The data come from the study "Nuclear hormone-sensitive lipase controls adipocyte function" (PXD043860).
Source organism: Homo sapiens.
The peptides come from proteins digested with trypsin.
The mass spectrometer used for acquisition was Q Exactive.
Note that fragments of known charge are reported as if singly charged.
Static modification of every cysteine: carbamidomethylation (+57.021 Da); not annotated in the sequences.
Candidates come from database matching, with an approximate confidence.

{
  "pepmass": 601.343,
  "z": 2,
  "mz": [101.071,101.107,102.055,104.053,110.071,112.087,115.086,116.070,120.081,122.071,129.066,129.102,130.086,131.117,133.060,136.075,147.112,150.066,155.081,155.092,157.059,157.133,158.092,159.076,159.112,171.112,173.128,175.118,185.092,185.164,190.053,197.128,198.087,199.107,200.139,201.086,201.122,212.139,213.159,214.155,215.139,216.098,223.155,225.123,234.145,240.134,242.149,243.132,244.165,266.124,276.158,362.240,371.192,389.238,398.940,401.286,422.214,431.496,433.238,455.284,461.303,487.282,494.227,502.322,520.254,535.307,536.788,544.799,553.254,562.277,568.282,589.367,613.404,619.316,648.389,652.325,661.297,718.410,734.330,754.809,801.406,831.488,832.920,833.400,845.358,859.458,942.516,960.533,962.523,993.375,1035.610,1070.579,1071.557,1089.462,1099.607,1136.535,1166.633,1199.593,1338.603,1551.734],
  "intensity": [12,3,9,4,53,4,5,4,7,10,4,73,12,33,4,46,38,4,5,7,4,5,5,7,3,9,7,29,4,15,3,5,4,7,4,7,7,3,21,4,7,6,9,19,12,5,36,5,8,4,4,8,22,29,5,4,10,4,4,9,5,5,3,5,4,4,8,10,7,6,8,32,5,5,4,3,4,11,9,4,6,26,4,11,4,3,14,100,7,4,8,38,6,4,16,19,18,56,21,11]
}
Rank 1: LQELEGAVKSK
Certainty: firm, 99%
Lower-ranked matches: none close
Modifications: none
Elemental formula: C52H92N14O18
Theoretical neutral mass: 1200.6714 Da
Intensity explained: 41%
Backbone bonds with an ion: 9 of 10
Source protein: Myosin-10 (MYH10, P35580)
Stretches of unproven order: G6-A7
Fragment assignments:
y1 +K	147.112
y2 +S	234.145
y3 +K	362.240
y4 +V	461.303
y6 +GA	589.367
y7 +E	718.410
y8 +L	831.488
y9 +E	960.533
y10(2+) +Q	544.799
b2 +LQ	242.149
b3 +E	371.192
y1-18	129.102
y1-17	130.086
y9-18	942.516
y10-18	1070.579
y10-17	1071.557
b2-17	225.123
b6-18	652.325
a2	214.155
imm Q	101.071
imm K	101.107
imm E	102.055